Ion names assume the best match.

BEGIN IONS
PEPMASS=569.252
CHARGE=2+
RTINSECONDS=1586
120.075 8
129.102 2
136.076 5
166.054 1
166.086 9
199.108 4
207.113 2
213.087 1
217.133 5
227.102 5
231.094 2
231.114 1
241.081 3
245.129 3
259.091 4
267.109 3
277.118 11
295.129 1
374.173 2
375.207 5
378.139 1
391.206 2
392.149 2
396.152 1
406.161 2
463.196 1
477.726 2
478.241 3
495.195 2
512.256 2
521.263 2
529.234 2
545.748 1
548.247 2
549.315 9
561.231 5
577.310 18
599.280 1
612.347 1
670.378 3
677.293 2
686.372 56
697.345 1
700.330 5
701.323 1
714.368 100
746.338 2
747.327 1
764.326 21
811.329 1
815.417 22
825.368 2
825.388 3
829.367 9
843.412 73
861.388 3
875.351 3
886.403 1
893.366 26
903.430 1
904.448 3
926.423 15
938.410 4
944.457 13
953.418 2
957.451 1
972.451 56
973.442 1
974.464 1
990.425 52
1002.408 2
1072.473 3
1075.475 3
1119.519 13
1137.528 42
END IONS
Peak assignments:
843.412,b7
972.451,b8
990.425,y8
893.366,y7
764.326,y6
926.423,y8-CH4SO
829.367,y7-CH4SO
217.133,a2
700.330,y6-CH4SO
245.129,b2
875.351,y7-H2O
825.388,b7-H2O
746.338,b6
477.726,b8-H2O(2+)
677.293,y5
392.149,y3
374.173,b3
548.247,y4
166.054,y1
599.280,internal PESER
Proposed peptides: {"FPESERPEM(ox)": 0.99}
PTMs: oxidation on M9 | Bonds covered: 8 of 8 | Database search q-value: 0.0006 | From protein: Poly(U)-binding-splicing factor PUF60 (PUF60, Q9UHX1) | Organism: Homo sapiens | Neutral mass: 1136.489 Da
Probably mixed in: YARSVHEEF, 2+, precursor 569.27. Ions: y1 166.086, y2 295.129, b4 478.241, y4 561.231, b5 577.310, b6 714.368, y7 903.430

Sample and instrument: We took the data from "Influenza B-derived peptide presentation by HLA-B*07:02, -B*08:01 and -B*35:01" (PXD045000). Sample species: Homo sapiens. Experimental condition: strain: C1R.B*35:01; material: B-lymphoblastoid cells; genotype: transfected with HLA-B*35:01; treatment: uninfected; extract: HLA class I peptides immunopurified with W6/32 antibody; fraction: pool 3. These are peptides measured without any protease digest. Mass spectrometer used: Q Exactive.